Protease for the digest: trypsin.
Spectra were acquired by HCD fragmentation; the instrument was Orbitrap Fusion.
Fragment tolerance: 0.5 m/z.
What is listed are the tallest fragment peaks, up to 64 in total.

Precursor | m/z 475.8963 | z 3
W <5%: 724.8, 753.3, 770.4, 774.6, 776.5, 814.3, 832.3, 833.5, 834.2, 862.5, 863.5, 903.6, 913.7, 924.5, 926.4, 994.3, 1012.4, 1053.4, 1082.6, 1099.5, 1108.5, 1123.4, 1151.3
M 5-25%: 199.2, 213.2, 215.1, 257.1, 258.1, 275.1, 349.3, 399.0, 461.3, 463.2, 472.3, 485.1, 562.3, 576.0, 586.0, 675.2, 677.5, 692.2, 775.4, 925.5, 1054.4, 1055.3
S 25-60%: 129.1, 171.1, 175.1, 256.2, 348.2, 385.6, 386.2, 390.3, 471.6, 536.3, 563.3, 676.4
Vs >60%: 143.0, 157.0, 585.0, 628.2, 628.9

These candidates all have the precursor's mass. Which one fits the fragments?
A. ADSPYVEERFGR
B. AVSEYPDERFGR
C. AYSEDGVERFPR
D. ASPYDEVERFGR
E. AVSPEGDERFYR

Candidate E. How many b and y ions match? 3 for A, 7 for B, 2 for C, 4 for D and 11 for E.

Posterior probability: 0.99
Fragment matches: 628.2 = y10^2 | 143.0 = a2 | 585.0 = y9^2 | 157.0 = y1-H2O | 385.6 = y5^2 | 390.3 = y9^3 | 536.3 = y8^2 | 171.1 = b2 | 175.1 = y1 | 471.6 = b9^2 or y7^2 | 576.0 = y9-H2O^2 | 925.5 = y7-NH3 | 485.1 = y3 | 1054.4 = y8-NH3 | 1055.3 = y8-NH3+i | 753.3 = y5-NH3 | 770.4 = y5 | 926.4 = y7-NH3+i | 1053.4 = y8-H2O